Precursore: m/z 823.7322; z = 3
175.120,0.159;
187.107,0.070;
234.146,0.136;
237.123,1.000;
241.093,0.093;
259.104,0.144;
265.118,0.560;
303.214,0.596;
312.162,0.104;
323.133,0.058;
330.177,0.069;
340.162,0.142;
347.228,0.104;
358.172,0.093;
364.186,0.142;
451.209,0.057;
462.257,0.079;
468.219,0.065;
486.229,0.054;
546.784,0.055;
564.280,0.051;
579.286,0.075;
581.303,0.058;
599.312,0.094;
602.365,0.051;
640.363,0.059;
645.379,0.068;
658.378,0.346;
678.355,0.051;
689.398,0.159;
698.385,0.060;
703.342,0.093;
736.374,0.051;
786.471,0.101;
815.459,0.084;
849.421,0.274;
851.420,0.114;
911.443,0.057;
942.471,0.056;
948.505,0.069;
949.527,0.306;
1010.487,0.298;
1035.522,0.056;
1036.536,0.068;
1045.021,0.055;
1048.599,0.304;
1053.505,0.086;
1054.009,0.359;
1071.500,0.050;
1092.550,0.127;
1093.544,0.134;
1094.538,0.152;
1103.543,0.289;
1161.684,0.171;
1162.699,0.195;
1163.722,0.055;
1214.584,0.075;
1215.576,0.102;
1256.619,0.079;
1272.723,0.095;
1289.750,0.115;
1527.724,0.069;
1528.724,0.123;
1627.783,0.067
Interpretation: TYVSPTH[Carbamidomethyl]VGSGAYGSVC[Carbamidomethyl]SAIDKR (prob. 70%) / other (prob. 30%)
Interpreted peaks: a2 (237.12) | y2 (303.21) | b2 (265.12) | y7 (849.42) | y6 (689.40) | y1 (175.12) | y21-NH3²⁺ (1094.54) | b3 (364.19) | y10+i (1093.54) | y10 (1092.55) | y15+i (1528.72) | y20²⁺ (1053.51) | b12 (1214.58) | internal VS (187.11) | y8 (948.51) | y15 (1527.72) | y9 (1035.52) | b8 (942.47) | y10²⁺ (546.78) | y5 (602.37)

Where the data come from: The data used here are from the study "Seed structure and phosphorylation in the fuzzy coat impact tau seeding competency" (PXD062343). The sample was obtained from Homo sapiens. Sample details: treatment: GSK3 beta + SAPK4 (MAPK13) + CK1 delta kinases. For digestion, trypsin was used. Acquisition: HCD on Orbitrap Exploris 480.